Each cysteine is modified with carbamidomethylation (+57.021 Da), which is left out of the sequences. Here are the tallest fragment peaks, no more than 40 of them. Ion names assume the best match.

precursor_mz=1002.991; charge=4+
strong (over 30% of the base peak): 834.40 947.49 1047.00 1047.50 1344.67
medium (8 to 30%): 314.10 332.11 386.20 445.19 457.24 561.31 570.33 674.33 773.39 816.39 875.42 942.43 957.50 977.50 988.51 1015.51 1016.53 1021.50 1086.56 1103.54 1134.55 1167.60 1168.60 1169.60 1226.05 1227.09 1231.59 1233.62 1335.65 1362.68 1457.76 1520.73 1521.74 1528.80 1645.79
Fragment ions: 561.31 is y5 | 816.39 is y8-H2O | 834.40 is y8 | 947.49 is y9 | 977.50 is b18++ | 1021.50 is b28+++ | 1335.65 is b25-H2O++ | 1645.79 is b30++
Proposed peptide: TEN[+0.9840]GVLKPGTDKENDQLLNVDGDFSFNLLDGTPMSVK (prob. 40%); TENGVLKPGTDKEN[+0.9840]DQLLNVDGDFSFNLLDGTPMSVK (prob. 10%)
Observed mass: 4007.935 Da

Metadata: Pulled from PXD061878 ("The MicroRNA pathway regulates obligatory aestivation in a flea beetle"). The sample derives from Psylliodes chrysocephalus. Recorded for this sample: material: whole body, adult females (pool of 4). Proteins were subjected to digestion with trypsin. Instrument: Q Exactive; fragmentation: HCD.